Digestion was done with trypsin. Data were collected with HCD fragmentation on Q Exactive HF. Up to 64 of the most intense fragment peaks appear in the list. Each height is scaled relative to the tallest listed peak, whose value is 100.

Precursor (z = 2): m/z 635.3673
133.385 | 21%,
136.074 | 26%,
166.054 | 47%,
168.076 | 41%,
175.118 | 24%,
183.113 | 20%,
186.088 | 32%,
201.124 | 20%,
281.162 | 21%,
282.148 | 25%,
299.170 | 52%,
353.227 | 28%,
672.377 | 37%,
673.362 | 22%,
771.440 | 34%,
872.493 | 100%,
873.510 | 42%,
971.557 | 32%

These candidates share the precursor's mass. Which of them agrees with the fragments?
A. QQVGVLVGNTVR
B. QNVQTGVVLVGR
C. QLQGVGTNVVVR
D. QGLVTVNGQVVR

Select D (QGLVTVNGQVVR). For the b and y ions, the match counts are 1 for A, 1 for B, 1 for C and 7 for D.

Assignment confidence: secure
Labelled peaks:
* 872.493 = y8
* 299.170 = b3
* 168.076 = b2-H2O
* 672.377 = y6
* 771.440 = y7
* 186.088 = b2
* 971.557 = y9
* 282.148 = b3-NH3
* 175.118 = y1
* 281.162 = b3-H2O
* 201.124 = int VT
* 183.113 = int VT-H2O